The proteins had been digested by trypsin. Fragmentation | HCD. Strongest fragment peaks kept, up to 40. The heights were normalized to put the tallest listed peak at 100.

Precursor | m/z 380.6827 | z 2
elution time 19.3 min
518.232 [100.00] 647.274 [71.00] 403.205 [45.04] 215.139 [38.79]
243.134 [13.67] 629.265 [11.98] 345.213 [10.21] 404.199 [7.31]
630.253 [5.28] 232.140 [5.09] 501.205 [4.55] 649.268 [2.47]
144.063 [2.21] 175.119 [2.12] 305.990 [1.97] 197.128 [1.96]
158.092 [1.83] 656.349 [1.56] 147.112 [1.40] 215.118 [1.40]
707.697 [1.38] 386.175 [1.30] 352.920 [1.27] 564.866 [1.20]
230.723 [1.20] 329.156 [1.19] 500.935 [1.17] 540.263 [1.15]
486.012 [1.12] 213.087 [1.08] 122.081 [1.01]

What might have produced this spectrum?
IEDGNGR (confidence 99%)

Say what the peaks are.
158.09 (y1-NH3), 175.12 (y1), 215.14 (a2), 232.14 (y2), 243.13 (b2), 329.16 (y3-NH3), 386.18 (y4-NH3), 403.21 (y4), 501.21 (y5-NH3), 518.23 (y5), 629.27 (y6-H2O), 630.25 (y6-NH3), 647.27 (y6)

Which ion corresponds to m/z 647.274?
The peak at m/z 647.274 is y6: the last 6 residues (EDGNGR), charge 1+.

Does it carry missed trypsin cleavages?
The peptide contains none.